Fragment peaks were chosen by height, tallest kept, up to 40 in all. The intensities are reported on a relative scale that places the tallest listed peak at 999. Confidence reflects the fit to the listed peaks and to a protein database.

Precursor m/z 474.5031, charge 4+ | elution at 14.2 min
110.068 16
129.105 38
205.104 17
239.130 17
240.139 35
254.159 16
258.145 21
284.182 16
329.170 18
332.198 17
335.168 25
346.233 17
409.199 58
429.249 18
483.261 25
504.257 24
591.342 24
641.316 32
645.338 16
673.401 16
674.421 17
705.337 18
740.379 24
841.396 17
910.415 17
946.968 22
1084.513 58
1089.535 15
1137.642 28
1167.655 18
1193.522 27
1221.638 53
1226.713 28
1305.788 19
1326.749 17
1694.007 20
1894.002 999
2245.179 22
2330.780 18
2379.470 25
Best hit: HRDPYATSVGHLIEKAT 90%
Monoisotopic mass: 1893.9697 Da
Mass error: +7.2 ppm
Bond coverage: 7 of 16
Protein match: TOM1-like protein 1 (TOM1L1, O75674)
Organism: Homo sapiens
Observed mass: 1893.983 Da
Stretches of unproven order: H1-D3, P4-Y5, S8-G10, E14-T17
Peak annotations:
674.421 → y6
1226.713 → y12
409.199 → b3
205.104 → b3^2
335.168 → b5^2
740.379 → b6
841.396 → b7
1084.513 → b10
1221.638 → b11
483.261 → b13^3
1137.642 → y11-H2O
910.415 → b8-H2O
110.068 → a1

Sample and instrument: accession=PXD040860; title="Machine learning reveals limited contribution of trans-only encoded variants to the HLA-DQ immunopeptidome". Taxon: Homo sapiens. HLA-DQ affinity purification with SPVL3 antibody from cell pellets, acid elution, offline C18 RP-HPLC fractionation at pH 2 (2-min fractions), with iRT peptides added; nanoLC C18 gradient, TripleTOF 5600, positive mode IDA with CID. Experimental condition: run type: fraction series; strain: IHW09075; material: HLA-homozygous B lymphoblastoid cells; medium: RPMI with 15% fetal bovine serum and sodium pyruvate; extract: HLA-DQ-bound peptides (SPVL3 antibody affinity eluate); fraction: RP-HPLC fraction 21. No digest: the peptides were measured without adding a protease. Data acquired on TripleTOF 5600.